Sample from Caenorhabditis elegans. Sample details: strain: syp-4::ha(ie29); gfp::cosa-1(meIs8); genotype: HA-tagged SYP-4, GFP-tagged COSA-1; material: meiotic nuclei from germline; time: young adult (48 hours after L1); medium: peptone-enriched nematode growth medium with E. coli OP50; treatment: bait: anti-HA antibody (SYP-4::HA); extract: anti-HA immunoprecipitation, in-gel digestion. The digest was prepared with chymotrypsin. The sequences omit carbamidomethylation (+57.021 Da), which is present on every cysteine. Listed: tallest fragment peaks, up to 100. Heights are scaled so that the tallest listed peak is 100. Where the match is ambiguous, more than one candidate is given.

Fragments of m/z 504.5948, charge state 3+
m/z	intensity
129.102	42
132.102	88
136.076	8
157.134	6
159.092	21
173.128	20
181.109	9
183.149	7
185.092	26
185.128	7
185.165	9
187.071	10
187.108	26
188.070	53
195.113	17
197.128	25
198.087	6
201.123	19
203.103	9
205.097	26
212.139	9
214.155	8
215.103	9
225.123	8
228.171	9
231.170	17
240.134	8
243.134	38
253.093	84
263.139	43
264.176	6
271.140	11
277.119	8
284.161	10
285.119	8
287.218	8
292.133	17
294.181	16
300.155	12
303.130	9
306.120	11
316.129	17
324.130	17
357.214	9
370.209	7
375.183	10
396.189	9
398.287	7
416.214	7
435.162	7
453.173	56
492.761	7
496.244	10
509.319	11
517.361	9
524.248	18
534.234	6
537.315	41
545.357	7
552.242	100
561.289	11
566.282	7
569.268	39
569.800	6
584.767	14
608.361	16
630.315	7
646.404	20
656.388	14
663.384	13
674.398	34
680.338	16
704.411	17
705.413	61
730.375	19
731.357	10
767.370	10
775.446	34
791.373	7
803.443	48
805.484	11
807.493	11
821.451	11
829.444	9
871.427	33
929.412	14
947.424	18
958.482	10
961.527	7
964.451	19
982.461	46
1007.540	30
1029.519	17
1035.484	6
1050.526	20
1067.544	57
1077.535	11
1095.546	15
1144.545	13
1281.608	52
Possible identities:
- HDAEVKSSQIADVL (confidence 99%)
Chemical formula: C64H106N18O24
Calculated mass: 1510.7627 Da
Error: -0.1 ppm
Explained intensity: 35%
Backbone bonds with an ion: 10 of 13
Residues whose order the peaks leave open: H1-D2, S8-Q9, A11-D12
Ions assigned: 132.102 [y1], 231.170 [y2], 253.093 [b2], 285.119 [int SSQ-H2O], 300.155 [int AEV], 303.130 [int SSQ], 306.120 [b3-H2O], 324.130 [b3], 357.214 [int EVK], 375.183 [b7-H2O(2+)], 416.214 [int SSQI], 435.162 [b4-H2O], 453.173 [b4], 524.248 [a5], 534.234 [b5-H2O], 552.242 [b5], 680.338 [b6], 767.370 [b7], 964.451 [b9-H2O], 982.461 [b9], 1067.544 [a10], 1077.535 [b10-H2O], 1095.546 [b10], 1281.608 [b12]